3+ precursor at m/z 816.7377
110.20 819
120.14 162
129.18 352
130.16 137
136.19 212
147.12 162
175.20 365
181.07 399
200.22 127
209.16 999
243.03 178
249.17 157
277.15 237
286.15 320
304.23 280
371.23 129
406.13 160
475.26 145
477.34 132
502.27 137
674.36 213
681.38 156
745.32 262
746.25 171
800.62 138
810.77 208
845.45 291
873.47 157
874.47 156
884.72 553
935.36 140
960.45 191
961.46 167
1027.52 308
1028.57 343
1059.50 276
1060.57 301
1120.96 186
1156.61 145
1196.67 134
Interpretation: HALEETPAFQQHVDKLEQGDR (0.99)
PTMs: none | Monoisotopic mass: 2447.1829 Da | Matched intensity: 56% | Backbone bonds with an ion: 10 of 20 | Residues whose order the peaks leave open: H1-A2, L3-E5, P7-A8, F9-Q11, K15-E17, Q18-D20
Interpreted peaks: y1 175.20, y4 475.26, y7 845.45, y8 960.45, y9 1059.50, y10 1196.67, y13²⁺ 800.62, y15²⁺ 884.72, y16²⁺ 935.36, y19²⁺ 1120.96, b2 209.16, b6 681.38, b13²⁺ 745.32, b3-H2O 304.23, a2 181.07, parent-H2O³⁺ 810.77, immonium H 110.20, immonium F 120.14

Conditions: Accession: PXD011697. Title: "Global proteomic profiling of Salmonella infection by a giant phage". The sample derives from Salmonella phage SPN3US. Conditions of this sample: material: cells; medium: M9CA medium with glucose. Peptides were produced with trypsin as the protease. These spectra were measured on Orbitrap Fusion Lumos. Low-resolution MS/MS; allow 0.5 m/z on fragment masses.